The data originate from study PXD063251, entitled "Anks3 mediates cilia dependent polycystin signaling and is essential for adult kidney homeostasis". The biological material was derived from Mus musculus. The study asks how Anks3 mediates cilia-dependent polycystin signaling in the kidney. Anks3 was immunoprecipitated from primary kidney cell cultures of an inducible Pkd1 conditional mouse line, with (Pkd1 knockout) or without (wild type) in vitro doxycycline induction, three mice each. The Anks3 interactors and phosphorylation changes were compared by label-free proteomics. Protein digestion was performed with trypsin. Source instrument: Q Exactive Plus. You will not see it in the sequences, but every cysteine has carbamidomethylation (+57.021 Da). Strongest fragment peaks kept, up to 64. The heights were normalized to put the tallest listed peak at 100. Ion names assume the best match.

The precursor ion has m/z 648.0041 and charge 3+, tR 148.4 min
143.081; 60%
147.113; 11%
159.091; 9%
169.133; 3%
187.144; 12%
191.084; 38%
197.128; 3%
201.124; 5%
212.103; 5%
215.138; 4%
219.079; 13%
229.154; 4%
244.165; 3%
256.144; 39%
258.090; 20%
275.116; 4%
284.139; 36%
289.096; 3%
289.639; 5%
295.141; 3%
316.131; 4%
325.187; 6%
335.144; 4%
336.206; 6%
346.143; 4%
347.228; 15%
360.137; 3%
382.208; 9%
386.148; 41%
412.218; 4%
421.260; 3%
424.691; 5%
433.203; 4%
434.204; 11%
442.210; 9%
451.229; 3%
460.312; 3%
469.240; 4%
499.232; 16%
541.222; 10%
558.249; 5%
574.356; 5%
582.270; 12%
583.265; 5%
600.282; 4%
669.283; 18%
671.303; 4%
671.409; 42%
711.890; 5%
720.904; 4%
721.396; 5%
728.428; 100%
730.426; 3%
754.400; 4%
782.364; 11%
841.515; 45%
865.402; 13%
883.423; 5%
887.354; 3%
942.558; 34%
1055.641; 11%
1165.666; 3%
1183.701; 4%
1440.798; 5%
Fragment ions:
  147.113 y_1
  159.091 immonium W
  187.144 internal-LT-CO
  191.084 a_2
  197.128 internal-LT-H2O
  201.124 internal-LS
  212.103 internal-PN
  215.138 internal-LT
  219.079 b_2
  256.144 internal-PW-CO
  258.090 internal-PC
  284.139 internal-PW
  289.096 internal-CQ
  316.131 b_3
  325.187 internal-PNL
  336.206 y_6²⁺
  347.228 y_3
  382.208 internal-IGPN
  386.148 internal-PCQ
  412.218 internal-PNLS
  421.260 y_8²⁺
  460.312 y_4
  499.232 internal-PCQL
  541.222 internal-PWPC
  574.356 y_5
  600.282 internal-PCQLT
  669.283 internal-PWPCQ
  671.409 y_6
  711.890 y_13-H2O²⁺
  720.904 y_13²⁺
  728.428 y_7
  782.364 internal-PWPCQL
  841.515 y_8
  887.354 b_7
  942.558 y_9
  1055.641 y_10
  1183.701 y_11
  1440.798 y_13
Likeliest peptide: SMPWPCQLTIGPNLSIK
Certainty: 0.99
PTMs: only the fixed ones
Elemental formula: C87H140N22O24S2
Theoretical neutral mass: 1940.9852 Da
Matched intensity: 76%
Protein match: X-ray repair cross-complementing protein 5 (Xrcc5, P27641)
Location: 244-260
Taxon: Mus musculus